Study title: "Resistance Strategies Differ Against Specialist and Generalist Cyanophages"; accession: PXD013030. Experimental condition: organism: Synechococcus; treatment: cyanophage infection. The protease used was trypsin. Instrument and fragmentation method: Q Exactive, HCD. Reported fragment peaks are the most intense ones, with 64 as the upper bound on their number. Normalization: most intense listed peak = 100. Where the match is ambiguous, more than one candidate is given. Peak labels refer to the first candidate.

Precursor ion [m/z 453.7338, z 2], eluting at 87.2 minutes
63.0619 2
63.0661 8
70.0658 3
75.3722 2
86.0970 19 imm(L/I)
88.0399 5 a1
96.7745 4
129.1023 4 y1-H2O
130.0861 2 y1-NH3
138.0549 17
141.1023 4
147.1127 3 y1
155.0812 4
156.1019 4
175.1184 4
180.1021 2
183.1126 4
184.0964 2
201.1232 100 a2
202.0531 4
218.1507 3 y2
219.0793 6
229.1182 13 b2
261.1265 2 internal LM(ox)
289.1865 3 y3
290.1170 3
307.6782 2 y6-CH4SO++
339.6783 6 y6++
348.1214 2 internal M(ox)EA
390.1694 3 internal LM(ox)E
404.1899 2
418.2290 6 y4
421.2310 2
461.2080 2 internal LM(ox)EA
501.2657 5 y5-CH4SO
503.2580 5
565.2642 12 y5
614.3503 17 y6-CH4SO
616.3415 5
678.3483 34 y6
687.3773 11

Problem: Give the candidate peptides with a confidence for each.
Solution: DILM(ox)EAAK, 0.99

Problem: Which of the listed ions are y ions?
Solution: y1, y2, y3, y4, y5 and y6.

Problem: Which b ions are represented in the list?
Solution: b2.

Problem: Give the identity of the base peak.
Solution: m/z 201.1232 = a2; the first 2 residues (DI), charge 1+, minus CO.

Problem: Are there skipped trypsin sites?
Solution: None.